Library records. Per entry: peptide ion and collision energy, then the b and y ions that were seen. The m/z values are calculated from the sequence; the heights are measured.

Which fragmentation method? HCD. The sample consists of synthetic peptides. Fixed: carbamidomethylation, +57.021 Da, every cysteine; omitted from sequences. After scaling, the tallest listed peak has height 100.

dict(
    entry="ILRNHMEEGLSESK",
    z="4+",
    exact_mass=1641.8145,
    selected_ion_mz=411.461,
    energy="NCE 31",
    x=np.array([147.113, 225.613, 227.175, 234.145, 317.693, 363.187, 375.187, 383.213, 447.734, 450.219, 512.256, 540.766, 597.308, 634.378, 765.419, 1080.526]),
    int=np.array([25, 8, 1, 55, 16, 11, 2, 13, 39, 64, 24, 100, 2, 37, 14, 2]),
    ion=["y1", "y4++", "b2", "y2", "b5++", "y3", "y7++", "b6++", "b7++", "y4", "b8++", "b9++", "b10++", "b5", "b6", "b9"]
)

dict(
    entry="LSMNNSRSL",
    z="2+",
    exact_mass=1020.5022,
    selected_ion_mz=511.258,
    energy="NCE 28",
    x=np.array([132.102, 201.123, 219.134, 332.164, 345.680, 375.235, 402.195, 411.200, 445.711, 446.207, 454.716, 462.267, 560.250, 576.310, 690.353, 803.383, 821.393, 890.415, 908.425]),
    int=np.array([3, 39, 6, 1, 3, 6, 3, 31, 5, 9, 10, 22, 2, 38, 99, 5, 98, 12, 100]),
    ion=["y1", "b2", "y2", "b3", "y6++", "y3", "b7++", "y7++", "b8++", "b4", "y8++", "y4", "b5", "y5", "y6", "b7", "y7", "b8", "y8"]
)

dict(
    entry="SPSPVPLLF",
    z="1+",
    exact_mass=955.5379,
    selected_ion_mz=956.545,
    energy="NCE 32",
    x=np.array([166.086, 185.092, 272.124, 279.170, 369.177, 392.254, 468.245, 489.307, 565.298, 588.376, 678.382, 685.428, 772.460, 791.466, 869.513]),
    int=np.array([3, 32, 22, 40, 34, 4, 53, 100, 4, 3, 13, 10, 2, 12, 1]),
    ion=["y1", "b2", "b3", "y2", "b4", "y3", "b5", "y4", "b6", "y5", "b7", "y6", "y7", "b8", "y8"]
)

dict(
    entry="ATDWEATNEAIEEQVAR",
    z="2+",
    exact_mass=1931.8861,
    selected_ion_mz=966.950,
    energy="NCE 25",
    x=np.array([173.092, 175.119, 246.156, 288.119, 345.224, 473.283, 474.198, 602.326, 603.241, 674.278, 730.355, 731.368, 775.326, 823.394, 844.452, 880.908, 889.369, 915.489, 1018.411, 1044.532, 1089.448, 1158.575, 1202.532, 1259.623, 1330.660, 1459.702, 1645.782, 1687.745, 1760.809]),
    int=np.array([2, 14, 24, 12, 15, 22, 17, 29, 45, 25, 2, 77, 16, 17, 49, 2, 5, 69, 19, 37, 17, 67, 13, 86, 100, 44, 3, 4, 3]),
    ion=["b2", "y1", "y2", "b3", "y3", "y4", "b4", "y5", "b5", "b6", "y13++", "y6", "b7", "y14++", "y7", "y15++", "b8", "y8", "b9", "y9", "b10", "y10", "b11", "y11", "y12", "y13", "y14", "b15", "y15"]
)

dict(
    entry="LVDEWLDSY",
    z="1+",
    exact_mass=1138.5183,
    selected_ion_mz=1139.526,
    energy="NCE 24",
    x=np.array([213.160, 269.113, 328.187, 384.140, 457.229, 497.224, 643.309, 683.304, 756.393, 812.346, 871.420, 927.373, 958.452, 1026.442]),
    int=np.array([2, 2, 5, 2, 31, 7, 100, 38, 92, 7, 88, 10, 65, 1]),
    ion=["b2", "y2", "b3", "y3", "b4", "y4", "b5", "y5", "b6", "y6", "b7", "y7", "b8", "y8"]
)

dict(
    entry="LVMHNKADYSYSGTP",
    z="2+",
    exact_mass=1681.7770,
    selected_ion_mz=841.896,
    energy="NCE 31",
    x=np.array([116.071, 213.160, 217.118, 481.259, 536.766, 580.282, 595.302, 661.814, 705.330, 723.397, 733.840, 735.820, 784.364, 794.434, 909.461, 1072.524, 1159.556, 1322.620, 1409.652]),
    int=np.array([100, 65, 49, 38, 9, 12, 37, 37, 31, 22, 36, 7, 63, 10, 61, 29, 41, 42, 11]),
    ion=["y1", "b2", "y2", "b4", "b9++", "b10++", "b5", "b11++", "b12++", "b6", "b13++", "y13++", "b14++", "b7", "b8", "b9", "b10", "b11", "b12"]
)

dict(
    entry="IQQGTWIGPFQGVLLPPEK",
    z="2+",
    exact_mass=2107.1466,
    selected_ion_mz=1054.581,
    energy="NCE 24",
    x=np.array([147.113, 242.150, 370.208, 373.208, 427.230, 470.261, 528.278, 583.345, 612.853, 641.364, 696.429, 714.357, 827.441, 852.519, 884.462, 934.009, 998.039, 1224.699, 1256.642, 1281.720, 1394.804, 1412.732, 1525.816, 1580.884, 1638.900, 1681.931, 1735.953, 1738.953, 1867.011]),
    int=np.array([1, 7, 5, 4, 2, 100, 4, 7, 1, 1, 4, 14, 18, 4, 4, 8, 1, 15, 1, 65, 19, 3, 2, 9, 14, 2, 1, 3, 2]),
    ion=["y1", "b2", "b3", "y3", "b4", "y4", "b5", "y5", "y11++", "y12++", "y6", "b6", "b7", "y8", "b8", "y17++", "y18++", "y11", "b11", "y12", "y13", "b13", "b14", "y14", "b15", "y15", "b16", "y16", "y17"]
)